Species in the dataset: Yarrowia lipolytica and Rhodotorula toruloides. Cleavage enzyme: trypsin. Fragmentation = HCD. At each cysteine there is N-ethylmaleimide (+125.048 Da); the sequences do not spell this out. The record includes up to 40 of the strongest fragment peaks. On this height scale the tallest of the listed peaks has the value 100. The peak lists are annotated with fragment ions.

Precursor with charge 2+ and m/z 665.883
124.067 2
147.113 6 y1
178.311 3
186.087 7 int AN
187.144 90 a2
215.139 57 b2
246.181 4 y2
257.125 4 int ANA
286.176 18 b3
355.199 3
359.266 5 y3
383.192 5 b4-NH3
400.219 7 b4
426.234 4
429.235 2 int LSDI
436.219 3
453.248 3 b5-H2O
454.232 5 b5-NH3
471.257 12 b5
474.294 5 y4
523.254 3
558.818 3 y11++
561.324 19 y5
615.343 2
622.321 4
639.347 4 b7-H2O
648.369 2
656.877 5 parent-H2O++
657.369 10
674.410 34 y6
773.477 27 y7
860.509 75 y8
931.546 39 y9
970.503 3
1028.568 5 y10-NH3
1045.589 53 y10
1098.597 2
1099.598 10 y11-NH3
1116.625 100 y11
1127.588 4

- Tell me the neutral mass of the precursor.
  Neutral mass = 2 × (m/z − 1.00728) = 1329.751 Da.

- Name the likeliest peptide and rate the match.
  TLANASVLSDIVK (confidence 0.99)

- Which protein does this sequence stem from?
  BY PROTMAP: gi|342319282|gb|EGU11231.1| Metallopeptidase MepB [Rhodotorula glutinis ATCC 204091] (FGENESH: predicted gene_1.795, A0A0K3C5I1, Rhodotorula toruloides), residues 309 to 321 (shared; other genes: 3).